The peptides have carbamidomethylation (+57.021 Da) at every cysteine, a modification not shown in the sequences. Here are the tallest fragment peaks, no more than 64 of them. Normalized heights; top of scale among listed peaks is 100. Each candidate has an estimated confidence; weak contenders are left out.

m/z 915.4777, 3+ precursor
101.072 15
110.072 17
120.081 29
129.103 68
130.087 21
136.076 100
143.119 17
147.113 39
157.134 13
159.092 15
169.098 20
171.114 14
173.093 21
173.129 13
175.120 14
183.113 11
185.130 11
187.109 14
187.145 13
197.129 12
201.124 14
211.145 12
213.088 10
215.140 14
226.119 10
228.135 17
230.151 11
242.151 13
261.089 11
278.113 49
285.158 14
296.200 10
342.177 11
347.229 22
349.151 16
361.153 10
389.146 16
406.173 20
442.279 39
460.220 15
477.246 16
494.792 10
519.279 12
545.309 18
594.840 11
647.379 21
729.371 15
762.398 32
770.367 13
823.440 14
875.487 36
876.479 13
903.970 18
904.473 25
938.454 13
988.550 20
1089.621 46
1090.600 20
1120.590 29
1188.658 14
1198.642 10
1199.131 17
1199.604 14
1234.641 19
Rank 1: YNAGVGFTKPDFSTAVTLIDKGDTVK (0.99)
PTMs: none; Molecular formula: C124H194N30O40; Precursor error: +1.6 ppm; Bonds covered: 14 of 25; Measured neutral mass: 2743.411 Da; Stretches of unproven order: Y1-N2, G6-K9, P10-A15, G22-D23, T24-V25
Matched peaks:
101.072 15 ?
110.072 17 ?
120.081 29 F immonium
129.103 68 y1-H2O
130.087 21 y1-NH3
136.076 100 Y immonium
143.119 17 int AV-CO
147.113 39 y1
157.134 13 ?
159.092 15 ?
169.098 20 ?
171.114 14 int AV
173.093 21 int TA
173.129 13 int VT-CO
175.120 14 ?
183.113 11 int VT-H2O
185.130 11 ?
187.109 14 ?
187.145 13 int TL-CO
197.129 12 int TL-H2O
201.124 14 int VT
211.145 12 ?
213.088 10 int PD
215.140 14 int TL
226.119 10 ?
228.135 17 int AGV
230.151 11 int TK
242.151 13 ?
261.089 11 b2-NH3
278.113 49 b2
285.158 14 int AGVG
296.200 10 ?
342.177 11 int NAGV
347.229 22 y3
349.151 16 b3
361.153 10 ?
389.146 16 b4-NH3
406.173 20 b4
442.279 39 ?
460.220 15 ?
477.246 16 ?
494.792 10 y9^2+
519.279 12 y5
545.309 18 y10^2+
594.840 11 y11^2+
647.379 21 y6
729.371 15 ?
762.398 32 y7
770.367 13 b15-NH3^2+
823.440 14 ?
875.487 36 y8
876.479 13 ?
903.970 18 y17^2+
904.473 25 y17^2+ isotope
938.454 13 ?
988.550 20 y9
1089.621 46 y10
1090.600 20 ?
1120.590 29 y21^2+
1188.658 14 ?
1198.642 10 y23^2+
1199.131 17 ?
1199.604 14 b23^2+
1234.641 19 ?

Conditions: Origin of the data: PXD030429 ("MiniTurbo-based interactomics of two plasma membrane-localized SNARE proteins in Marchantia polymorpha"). Organism of origin: Marchantia polymorpha. The study sets up miniTurbo-based proximity biotin labelling in the liverwort Marchantia polymorpha, using the plasma membrane SNARE proteins MpSYP12A and MpSYP13B as baits. Streptavidin pulldowns are compared with a Myc co-immunoprecipitation approach to identify candidate interactors of each SNARE. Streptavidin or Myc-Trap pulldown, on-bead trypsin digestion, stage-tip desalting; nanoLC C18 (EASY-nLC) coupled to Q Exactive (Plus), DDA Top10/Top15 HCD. The proteins underwent trypsin digestion. Acquisition: HCD on Q Exactive.